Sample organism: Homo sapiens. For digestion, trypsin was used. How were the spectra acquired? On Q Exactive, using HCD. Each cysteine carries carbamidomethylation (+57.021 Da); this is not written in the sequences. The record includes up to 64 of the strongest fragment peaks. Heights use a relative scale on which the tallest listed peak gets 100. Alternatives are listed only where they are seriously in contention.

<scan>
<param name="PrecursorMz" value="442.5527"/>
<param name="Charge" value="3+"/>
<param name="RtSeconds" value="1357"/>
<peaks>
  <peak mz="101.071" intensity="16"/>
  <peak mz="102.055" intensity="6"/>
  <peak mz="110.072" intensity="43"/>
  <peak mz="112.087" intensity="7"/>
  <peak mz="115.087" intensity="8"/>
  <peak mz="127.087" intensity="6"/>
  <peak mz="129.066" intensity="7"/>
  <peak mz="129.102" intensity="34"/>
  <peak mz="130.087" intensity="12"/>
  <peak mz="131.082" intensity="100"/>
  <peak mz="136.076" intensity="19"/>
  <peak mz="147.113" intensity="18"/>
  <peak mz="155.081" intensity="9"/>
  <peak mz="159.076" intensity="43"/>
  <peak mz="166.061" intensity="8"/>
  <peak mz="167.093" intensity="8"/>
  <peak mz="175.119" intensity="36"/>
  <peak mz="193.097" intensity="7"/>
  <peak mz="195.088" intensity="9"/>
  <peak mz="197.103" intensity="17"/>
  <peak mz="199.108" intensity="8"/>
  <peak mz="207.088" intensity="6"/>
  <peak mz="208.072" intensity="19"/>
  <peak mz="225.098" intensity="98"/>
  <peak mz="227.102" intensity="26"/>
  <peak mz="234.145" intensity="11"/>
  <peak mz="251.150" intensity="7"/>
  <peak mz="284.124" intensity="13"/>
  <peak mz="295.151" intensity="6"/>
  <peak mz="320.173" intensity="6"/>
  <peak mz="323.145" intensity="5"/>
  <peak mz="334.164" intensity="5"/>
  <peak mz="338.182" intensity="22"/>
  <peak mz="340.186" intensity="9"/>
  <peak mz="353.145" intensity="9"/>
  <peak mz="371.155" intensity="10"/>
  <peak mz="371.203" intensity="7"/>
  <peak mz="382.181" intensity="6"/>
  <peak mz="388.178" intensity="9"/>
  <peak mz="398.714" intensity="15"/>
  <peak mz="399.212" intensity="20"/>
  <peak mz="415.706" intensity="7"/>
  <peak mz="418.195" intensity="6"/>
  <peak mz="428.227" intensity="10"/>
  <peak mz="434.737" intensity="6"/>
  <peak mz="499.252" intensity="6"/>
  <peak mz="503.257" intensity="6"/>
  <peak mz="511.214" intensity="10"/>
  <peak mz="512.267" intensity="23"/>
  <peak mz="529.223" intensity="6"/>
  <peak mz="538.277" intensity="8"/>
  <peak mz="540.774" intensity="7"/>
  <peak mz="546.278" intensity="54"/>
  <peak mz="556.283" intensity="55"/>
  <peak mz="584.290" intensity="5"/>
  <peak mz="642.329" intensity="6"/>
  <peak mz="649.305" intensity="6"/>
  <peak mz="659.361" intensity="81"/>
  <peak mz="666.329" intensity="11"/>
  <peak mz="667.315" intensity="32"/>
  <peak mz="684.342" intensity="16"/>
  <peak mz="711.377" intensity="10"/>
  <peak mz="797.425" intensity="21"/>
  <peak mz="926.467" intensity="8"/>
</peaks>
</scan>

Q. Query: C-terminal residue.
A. K, that is, lysine.

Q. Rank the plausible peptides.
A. SASGPELQGAGHSK 99%

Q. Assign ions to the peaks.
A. 101.071 [immonium Q], 102.055 [immonium E], 110.072 [immonium H], 127.087 [int. GP-28], 129.066 [int. GA], 129.102 [y1-18], 130.087 [y1-17], 131.082 [a2], 147.113 [y1], 155.081 [int. GP], 159.076 [b2], 167.093 [int. GH-28], 195.088 [int. GH], 197.103 [int. HS-28], 199.108 [int. PE-28], 207.088 [int. HS-18], 225.098 [int. HS], 227.102 [int. PE], 234.145 [y2], 284.124 [int. GPE], 323.145 [int. GAGH], 334.164 [y7-17^2], 340.186 [int. PEL], 371.155 [int. SGPE], 371.203 [y3], 399.212 [y8^2], 428.227 [y4], 503.257 [y10-18^2], 511.214 [b6-18], 512.267 [y10^2], 529.223 [b6], 538.277 [y6-18], 540.774 [y11^2], 556.283 [y6], 584.290 [y12^2], 666.329 [y7-18], 667.315 [y7-17], 684.342 [y7], 797.425 [y8], 926.467 [y9]

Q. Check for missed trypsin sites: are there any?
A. No missed cleavages.

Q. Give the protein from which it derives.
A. Neuroblast differentiation-associated protein AHNAK (AHNAK, Q09666), residues 230 to 243.

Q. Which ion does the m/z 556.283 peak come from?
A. Ion: y6. m/z: 556.283. Corresponds to the last 6 residues (GAGHSK), charge 1+.